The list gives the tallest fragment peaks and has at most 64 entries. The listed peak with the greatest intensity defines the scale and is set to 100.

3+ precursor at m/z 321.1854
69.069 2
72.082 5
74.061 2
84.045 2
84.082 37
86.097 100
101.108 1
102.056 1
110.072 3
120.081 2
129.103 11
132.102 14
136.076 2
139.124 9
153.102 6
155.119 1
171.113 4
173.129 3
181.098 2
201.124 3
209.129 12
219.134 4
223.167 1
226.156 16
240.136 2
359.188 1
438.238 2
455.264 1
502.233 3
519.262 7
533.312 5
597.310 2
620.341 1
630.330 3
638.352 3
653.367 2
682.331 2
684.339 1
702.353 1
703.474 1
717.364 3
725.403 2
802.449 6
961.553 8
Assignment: KPM(+15.99)EKISL
Confidence in the match: 99%
Modifications: oxidation on M3 | Chemical formula: C42H76N10O13S | Precursor mass error: +3.1 ppm | Matched intensity: 67% | Backbone bonds with an ion: 5 of 7 | Protein's organism: Homo sapiens | Measured neutral mass: 960.534 Da | Order not shown by the fragments: K1-P2, M3-E4
Fragment ions: immonium E-18 = 84.045, immonium K-17 = 84.082, immonium L/I = 86.097, a1 = 101.108, immonium E = 102.056, y1 = 132.102, y2-18 = 201.124, b2-17 = 209.129, y2 = 219.134, b2 = 226.156, b4-64 = 438.238, b4 = 502.233, b5 = 630.330, int. PM(+15.99)EKIS = 702.353, b6-18 = 725.403

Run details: The sample was sourced from Homo sapiens. Conditions of this sample: extract: MHC class I immunoprecipitated peptides. Digestion protocol: none (no protease). Acquisition instrument: orbitrap.